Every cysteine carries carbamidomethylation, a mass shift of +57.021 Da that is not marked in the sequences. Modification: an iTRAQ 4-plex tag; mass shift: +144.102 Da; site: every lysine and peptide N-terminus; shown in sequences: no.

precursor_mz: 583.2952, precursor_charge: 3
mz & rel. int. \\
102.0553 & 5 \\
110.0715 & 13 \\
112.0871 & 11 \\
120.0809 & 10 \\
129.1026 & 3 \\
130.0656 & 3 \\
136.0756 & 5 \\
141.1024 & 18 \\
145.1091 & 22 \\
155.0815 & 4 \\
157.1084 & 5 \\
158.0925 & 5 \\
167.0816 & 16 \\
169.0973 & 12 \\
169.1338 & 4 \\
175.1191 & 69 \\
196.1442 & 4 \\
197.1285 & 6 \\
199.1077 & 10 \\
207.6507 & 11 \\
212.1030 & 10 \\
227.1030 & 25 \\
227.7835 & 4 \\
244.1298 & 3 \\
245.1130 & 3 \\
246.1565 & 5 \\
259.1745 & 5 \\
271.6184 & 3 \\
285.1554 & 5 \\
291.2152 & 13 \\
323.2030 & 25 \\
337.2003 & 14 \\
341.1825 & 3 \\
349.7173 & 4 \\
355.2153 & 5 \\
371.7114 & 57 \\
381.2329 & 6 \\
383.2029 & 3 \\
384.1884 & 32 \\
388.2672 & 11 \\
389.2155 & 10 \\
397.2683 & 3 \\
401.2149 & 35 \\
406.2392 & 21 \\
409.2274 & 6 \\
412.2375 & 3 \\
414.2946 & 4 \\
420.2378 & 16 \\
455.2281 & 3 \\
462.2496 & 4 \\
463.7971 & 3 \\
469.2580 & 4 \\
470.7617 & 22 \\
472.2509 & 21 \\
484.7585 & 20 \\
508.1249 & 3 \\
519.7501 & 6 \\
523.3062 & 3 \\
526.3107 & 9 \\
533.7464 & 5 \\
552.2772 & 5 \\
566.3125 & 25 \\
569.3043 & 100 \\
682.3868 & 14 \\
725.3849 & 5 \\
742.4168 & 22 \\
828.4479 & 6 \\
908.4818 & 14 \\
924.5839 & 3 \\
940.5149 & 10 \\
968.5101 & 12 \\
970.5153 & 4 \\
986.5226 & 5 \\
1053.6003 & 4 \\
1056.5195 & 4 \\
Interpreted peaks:
m/z 102.0553: Imm-E
m/z 112.0871: Imm-R-17
m/z 141.1024: PA-28 internal
m/z 145.1091: whole tag
m/z 157.1084: y1-18
m/z 158.0925: y1-17
m/z 169.0973: PA internal
m/z 175.1191: y1
m/z 199.1077: PE-28 internal
m/z 207.6507: b2(2+)
m/z 227.1030: PE internal
m/z 285.1554: y5(2+)
m/z 337.2003: b4(2+)
m/z 371.7114: b5-98(2+)
m/z 383.2029: y3-18
m/z 384.1884: y3-17
m/z 397.2683: b2-17
m/z 401.2149: y3
m/z 414.2946: b2
m/z 420.2378: b6-98(2+)
m/z 455.2281: y4-17
m/z 472.2509: y4
m/z 484.7585: b7-98(2+)
m/z 533.7464: b7(2+)
m/z 552.2772: y5-17
m/z 569.3043: y5
m/z 682.3868: y6
m/z 742.4168: b5-98
m/z 908.4818: y8
m/z 968.5101: b7-98
First choice: LRMQS[Phospho]PELPAPER - secure
PTMs: phosphorylation on S5
Molecular formula: C69[13C]3H123N21[15N]O24PS
Theoretical neutral mass: 1746.8610 Da
Intensity explained: 64%
Bond coverage: 8 of 12
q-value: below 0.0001

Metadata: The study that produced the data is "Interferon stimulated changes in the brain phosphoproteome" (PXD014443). The sample derives from Mus musculus. The study asks how type I interferon (IFN-α) changes protein phosphorylation in the brain. Primary mouse microglia and astrocytes were treated with IFN-α for 0, 5, 15 and 30 min, and cerebella of transgenic GIFN39 mice with brain-targeted IFN-α production were compared with wild-type mice. Conditions were multiplexed with isobaric labels, and peptides were split into phospho-enriched and non-phosphorylated populations with HILIC fractionation. Conditions of this sample: material: primary astrocytes; extract: singly phosphorylated peptides; fraction: 2. The enzyme used for digestion was trypsin. The measurements were made on Q Exactive.